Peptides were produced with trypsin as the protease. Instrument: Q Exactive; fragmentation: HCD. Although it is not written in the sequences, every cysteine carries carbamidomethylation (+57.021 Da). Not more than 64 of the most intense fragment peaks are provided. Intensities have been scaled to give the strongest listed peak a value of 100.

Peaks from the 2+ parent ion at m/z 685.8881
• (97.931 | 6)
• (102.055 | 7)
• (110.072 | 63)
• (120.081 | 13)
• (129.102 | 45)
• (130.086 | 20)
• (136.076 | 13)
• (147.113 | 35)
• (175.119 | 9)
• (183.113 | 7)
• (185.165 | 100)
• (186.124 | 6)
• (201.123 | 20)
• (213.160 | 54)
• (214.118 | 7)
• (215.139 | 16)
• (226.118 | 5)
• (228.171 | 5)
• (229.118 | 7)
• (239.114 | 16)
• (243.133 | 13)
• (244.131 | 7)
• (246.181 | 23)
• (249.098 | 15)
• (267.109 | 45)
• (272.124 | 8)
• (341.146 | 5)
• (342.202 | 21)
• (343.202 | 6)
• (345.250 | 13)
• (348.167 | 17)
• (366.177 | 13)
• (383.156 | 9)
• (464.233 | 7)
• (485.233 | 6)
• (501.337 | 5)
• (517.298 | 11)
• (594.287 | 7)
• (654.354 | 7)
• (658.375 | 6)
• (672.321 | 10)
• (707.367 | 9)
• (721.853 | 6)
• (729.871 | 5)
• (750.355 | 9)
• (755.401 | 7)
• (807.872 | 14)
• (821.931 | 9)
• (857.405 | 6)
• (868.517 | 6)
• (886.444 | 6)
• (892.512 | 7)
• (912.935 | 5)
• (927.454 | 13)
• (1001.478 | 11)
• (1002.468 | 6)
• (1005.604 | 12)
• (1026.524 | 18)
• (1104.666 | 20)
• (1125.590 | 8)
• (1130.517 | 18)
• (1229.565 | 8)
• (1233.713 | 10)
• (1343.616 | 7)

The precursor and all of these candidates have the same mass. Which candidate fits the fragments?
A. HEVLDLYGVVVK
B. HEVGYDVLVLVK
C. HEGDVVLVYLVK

Final answer: A, HEVLDLYGVVVK. Counting the matched b and y ions gives 16 for A, 8 for B and 6 for C.

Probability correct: 0.99
What each peak is: imm E 102.055 | imm H 110.072 | y1-H2O 129.102 | y1-NH3 130.086 | imm Y 136.076 | y1 147.113 | internal VL-CO 185.165 | internal EV-CO 201.123 | internal VL 213.160 | y2-H2O 228.171 | internal EV 229.118 | a2 239.114 | y2 246.181 | b2-H2O 249.098 | b2 267.109 | internal EVL 342.202 | y3 345.250 | b3-H2O 348.167 | b3 366.177 | b8++ 464.233 | y5 501.337 | b5 594.287 | b6 707.367 | y8 892.512 | b8 927.454 | y9 1005.604 | b9 1026.524 | y10 1104.666 | b10 1125.590 | y11 1233.713